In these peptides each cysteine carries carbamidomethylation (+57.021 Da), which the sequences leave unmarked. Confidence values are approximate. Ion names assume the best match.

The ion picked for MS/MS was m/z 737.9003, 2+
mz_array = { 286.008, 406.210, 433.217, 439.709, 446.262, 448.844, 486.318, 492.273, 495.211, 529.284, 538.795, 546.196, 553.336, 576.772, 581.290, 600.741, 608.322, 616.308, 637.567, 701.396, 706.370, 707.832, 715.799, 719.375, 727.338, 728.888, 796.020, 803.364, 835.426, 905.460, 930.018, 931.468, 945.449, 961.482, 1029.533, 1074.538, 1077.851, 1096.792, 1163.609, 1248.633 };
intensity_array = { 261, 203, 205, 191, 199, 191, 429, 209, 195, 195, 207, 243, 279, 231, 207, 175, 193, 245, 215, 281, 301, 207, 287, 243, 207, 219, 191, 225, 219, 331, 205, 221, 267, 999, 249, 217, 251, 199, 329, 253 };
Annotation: 961.482: y9, 1248.633: y12, 1029.533: b10, 529.284: y10-NH3^2+, 616.308: y12-NH3^2+, 553.336: b6-H2O, 728.888: prec-H2O^2+
Peptide: LLSSLGAQCVIASR (low)

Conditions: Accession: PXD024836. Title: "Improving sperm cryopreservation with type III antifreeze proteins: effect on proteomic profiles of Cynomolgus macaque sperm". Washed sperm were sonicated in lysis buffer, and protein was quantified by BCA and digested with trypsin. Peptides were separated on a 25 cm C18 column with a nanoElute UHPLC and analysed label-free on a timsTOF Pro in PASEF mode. Recorded for this sample: organism: Macaca fascicularis; material: sperm. For digestion, trypsin was used. MS/MS acquired on timsTOF Pro.